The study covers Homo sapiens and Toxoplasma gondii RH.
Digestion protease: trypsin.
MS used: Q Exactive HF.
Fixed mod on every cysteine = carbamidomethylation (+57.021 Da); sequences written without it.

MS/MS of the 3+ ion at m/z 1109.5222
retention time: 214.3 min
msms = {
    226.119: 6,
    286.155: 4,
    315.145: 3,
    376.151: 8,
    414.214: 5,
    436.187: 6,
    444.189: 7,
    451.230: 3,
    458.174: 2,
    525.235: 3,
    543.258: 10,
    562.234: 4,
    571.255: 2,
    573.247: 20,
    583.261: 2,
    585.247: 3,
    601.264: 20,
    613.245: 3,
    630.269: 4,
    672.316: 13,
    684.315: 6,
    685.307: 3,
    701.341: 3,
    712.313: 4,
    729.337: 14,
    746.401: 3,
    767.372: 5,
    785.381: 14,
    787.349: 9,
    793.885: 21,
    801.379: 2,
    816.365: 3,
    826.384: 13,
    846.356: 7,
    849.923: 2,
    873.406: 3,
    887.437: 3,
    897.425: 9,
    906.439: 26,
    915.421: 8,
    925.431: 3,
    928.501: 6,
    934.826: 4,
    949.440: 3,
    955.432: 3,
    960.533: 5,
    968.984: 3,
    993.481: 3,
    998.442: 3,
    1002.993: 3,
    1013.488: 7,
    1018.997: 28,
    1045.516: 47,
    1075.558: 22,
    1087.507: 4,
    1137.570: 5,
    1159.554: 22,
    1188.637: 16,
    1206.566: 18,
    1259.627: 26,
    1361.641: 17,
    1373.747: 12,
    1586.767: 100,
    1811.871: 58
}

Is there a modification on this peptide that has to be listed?
No modifications to list.

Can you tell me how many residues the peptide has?
26 residues in total.

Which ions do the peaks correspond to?
int PQ = 226.119, b2 = 286.155, int WQ = 315.145, int PYD = 376.151, b3 = 414.214, y3 = 436.187, int WQE = 444.189, int PQPQ = 451.230, b4 = 543.258, int WPYD = 562.234, y4 = 573.247, int PYDPQ = 601.264, int WQEW = 630.269, y5 = 672.316, a5 = 701.341, b5-NH3 = 712.313, b5 = 729.337, y13-NH3^2+ = 785.381, y13^2+ = 793.885, y15^2+ = 906.439, b6 = 915.421, y17^2+ = 1018.997, y8 = 1045.516, y9 = 1159.554, y20^2+ = 1206.566, y11 = 1361.641, y13 = 1586.767, y15 = 1811.871

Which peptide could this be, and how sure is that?
VWQEWWPYDPQPQPQTTNPYLVHCEK
Match confidence: 0.99

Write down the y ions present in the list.
y3, y4, y5, y8, y9, y11, y13, y15, y17 and y20.

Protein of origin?
Zinc finger CDGSH-type domain-containing protein (BN1205_057290, B9PWU0, Toxoplasma gondii), residues 2 to 27.

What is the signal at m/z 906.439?
m/z 906.439 is y15^2+: the last 15 residues (PQPQTTNPYLVHCEK), charge 2+.

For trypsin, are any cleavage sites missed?
No missed sites.